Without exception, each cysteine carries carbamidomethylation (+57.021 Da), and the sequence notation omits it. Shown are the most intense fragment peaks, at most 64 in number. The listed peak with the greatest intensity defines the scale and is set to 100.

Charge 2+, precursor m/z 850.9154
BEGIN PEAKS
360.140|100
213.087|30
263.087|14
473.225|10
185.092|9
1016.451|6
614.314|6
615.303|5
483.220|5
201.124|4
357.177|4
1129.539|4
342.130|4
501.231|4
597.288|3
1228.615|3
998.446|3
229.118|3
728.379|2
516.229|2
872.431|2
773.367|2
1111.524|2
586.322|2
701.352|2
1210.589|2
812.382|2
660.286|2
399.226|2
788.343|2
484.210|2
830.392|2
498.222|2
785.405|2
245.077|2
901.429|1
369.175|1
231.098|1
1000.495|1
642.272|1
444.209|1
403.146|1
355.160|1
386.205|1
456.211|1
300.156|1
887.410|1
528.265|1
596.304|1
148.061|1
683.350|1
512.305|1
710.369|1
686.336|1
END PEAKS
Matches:
#1 DIQSGISEGEIVIPDE 0.99
PTMs: none
Elemental formula: C72H117N17O30
Error: +0.6 ppm
Share of listed intensity explained: 87%
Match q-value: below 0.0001
Organism: Ectocarpus siliculosus
Measured neutral mass: 1699.816 Da
Assignments: 148.061 y1, 185.092 internal PD-CO, 201.124 a2, 213.087 internal PD, 229.118 b2, 245.077 y2-H2O, 263.087 y2, 300.156 internal GEI, 342.130 y3-H2O, 357.177 b3, 360.140 y3, 386.205 internal IQSG, 399.226 internal GEIV, 403.146 internal SEGE, 444.209 b4, 473.225 y4, 483.220 b5-H2O, 484.210 b5-NH3, 501.231 b5, 586.322 a6, 596.304 b6-H2O, 597.288 b6-NH3, 614.314 b6, 701.352 b7, 812.382 b8-H2O, 830.392 b8, 887.410 b9, 998.446 b10-H2O, 1000.495 y9, 1016.451 b10, 1111.524 b11-H2O, 1129.539 b11, 1210.589 b12-H2O, 1228.615 b12

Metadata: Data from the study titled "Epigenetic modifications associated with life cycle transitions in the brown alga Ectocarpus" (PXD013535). The material is from Ectocarpus siliculosus. Conditions of this sample: strain: Ec32; material: histones from isolated nuclei; extract: acid-extracted histones, SDS-PAGE gel band, protease digest. Digestion enzyme: trypsin. Measured on Q Exactive HF-X (HCD).